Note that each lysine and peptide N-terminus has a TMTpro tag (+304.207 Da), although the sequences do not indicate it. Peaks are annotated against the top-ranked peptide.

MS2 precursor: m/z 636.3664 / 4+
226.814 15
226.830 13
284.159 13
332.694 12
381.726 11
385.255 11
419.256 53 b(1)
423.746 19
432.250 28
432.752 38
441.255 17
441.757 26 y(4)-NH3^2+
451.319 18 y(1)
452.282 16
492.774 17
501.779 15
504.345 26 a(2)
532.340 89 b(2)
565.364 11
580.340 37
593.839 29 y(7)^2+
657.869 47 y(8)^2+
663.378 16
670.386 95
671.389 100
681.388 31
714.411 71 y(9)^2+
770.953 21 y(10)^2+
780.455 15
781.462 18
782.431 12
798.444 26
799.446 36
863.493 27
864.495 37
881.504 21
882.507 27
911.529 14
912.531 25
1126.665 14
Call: NIPGTNTLLQSLSEYRK
Probability: 90%
Theoretical neutral mass: 2541.4412 Da
Precursor mass error: -1.8 ppm
Explained intensity: 33%
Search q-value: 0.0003
Source protein: Phosphatidate phosphatase APP1 catalytic domain-containing protein (Bd1034, Q6MP33)
Protein's organism: Bdellovibrio bacteriovorus
Observed mass: 2541.436 Da

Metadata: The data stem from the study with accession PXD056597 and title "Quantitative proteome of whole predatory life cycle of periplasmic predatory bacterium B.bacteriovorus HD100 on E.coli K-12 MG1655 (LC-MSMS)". Sample source (organism): Bdellovibrio bacteriovorus HD100. Sample conditions: strain: HD100 and K-12 MG1655; material: cell pellet; genotype: wild type; medium: Ca/HEPES buffer. Proteolytic enzyme: trypsin. Mass spectrometer: Orbitrap Fusion Lumos.